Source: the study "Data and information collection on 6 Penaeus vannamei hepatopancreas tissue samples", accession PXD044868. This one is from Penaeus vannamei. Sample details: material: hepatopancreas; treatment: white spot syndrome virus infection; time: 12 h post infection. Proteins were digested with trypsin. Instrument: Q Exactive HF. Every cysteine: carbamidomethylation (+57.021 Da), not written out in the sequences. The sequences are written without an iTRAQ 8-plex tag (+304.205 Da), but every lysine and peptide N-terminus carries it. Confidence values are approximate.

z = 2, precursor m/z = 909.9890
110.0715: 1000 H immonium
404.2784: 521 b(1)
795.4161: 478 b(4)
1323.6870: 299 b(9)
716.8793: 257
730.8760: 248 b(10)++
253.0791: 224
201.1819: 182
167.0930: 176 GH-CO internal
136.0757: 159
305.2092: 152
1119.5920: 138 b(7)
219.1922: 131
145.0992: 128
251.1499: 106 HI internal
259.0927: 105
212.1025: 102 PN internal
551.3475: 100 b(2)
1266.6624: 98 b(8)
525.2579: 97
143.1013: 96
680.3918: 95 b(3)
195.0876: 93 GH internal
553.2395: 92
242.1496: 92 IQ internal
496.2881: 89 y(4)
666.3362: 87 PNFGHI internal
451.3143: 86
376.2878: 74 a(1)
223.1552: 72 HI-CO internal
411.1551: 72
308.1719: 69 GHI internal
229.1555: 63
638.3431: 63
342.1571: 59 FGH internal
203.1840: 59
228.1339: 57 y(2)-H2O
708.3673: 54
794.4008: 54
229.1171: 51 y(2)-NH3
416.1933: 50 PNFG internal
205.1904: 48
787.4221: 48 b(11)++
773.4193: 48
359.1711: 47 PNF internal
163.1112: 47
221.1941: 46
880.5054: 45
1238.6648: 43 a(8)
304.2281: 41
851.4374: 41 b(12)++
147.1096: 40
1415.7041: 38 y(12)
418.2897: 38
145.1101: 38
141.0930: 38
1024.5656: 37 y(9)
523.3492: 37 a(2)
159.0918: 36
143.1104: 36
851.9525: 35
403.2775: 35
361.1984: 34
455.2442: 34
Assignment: VFEDLPNFGHIQV, high
Modifications: only the fixed ones | Chemical formula: C78[13C]7H127N20[15N]O23 | Calculated monoisotopic mass: 1817.9619 Da | Error: +0.9 ppm | Share of listed intensity explained: 62% | Bonds covered: 10 of 12 | Measured neutral mass: 1817.963 Da